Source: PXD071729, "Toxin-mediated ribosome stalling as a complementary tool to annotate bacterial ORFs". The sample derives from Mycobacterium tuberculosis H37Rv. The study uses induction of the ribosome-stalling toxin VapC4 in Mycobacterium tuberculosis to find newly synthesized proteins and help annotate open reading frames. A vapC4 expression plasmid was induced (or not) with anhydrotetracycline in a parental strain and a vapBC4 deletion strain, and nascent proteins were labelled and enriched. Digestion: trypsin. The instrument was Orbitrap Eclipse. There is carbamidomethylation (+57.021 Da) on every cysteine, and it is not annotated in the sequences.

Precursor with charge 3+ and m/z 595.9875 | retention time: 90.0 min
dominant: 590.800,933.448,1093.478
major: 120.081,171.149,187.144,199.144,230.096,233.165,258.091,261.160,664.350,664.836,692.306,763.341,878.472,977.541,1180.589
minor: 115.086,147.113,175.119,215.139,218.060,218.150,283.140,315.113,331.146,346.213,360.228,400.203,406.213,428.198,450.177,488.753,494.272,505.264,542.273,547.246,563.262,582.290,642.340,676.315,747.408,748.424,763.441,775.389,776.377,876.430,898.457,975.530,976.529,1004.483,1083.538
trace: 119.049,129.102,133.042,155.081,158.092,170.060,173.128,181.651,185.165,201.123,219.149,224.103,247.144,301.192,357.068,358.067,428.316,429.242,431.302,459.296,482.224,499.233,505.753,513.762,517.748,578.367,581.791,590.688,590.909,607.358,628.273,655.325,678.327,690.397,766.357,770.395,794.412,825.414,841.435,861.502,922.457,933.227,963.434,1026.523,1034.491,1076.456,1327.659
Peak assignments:
| m/z | ion |
|---|---|
| 147.113 | y1 +K |
| 218.150 | y2 +A |
| 406.213 | y4 +GM |
| 642.340 | y6 +HV |
| 770.395 | y7 +Q |
| 841.435 | y8 +A |
| 898.457 | y9 +G |
| 1026.523 | y10 +Q |
| 513.762 | y10++ |
| 1083.538 | y11 +G |
| 542.273 | y11++ |
| 1180.589 | y12 +P |
| 590.800 | y12++ |
| 1327.659 | y13 +F |
| 794.412 | y15++ +FL |
| 199.144 | b2 +VV |
| 346.213 | b3 +F |
| 459.296 | b4 +L |
| 129.102 | y1-H2O |
| 201.123 | y2-NH3 |
| 582.290 | y12-NH3++ |
| 171.149 | a2 |
| 431.302 | a4 |
| 283.140 | internal PGQ |
| 360.228 | internal VFL |
| 120.081 | immonium F |
Shortlist:
1. VVFLFPGQGAQHVGMAK (prob. 99%)
Molecular formula: C83H128N22O20S
Calculated mass: 1784.9396 Da
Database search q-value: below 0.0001
Source protein: Phenolphthiocerol/phthiocerol polyketide synthase subunit E (ppsE, P9WQE1)
Protein positions: 550-566
Protein's organism: Mycobacterium tuberculosis
Measured neutral mass: 1784.941 Da
Stretches of unproven order: H12-V13, G14-M15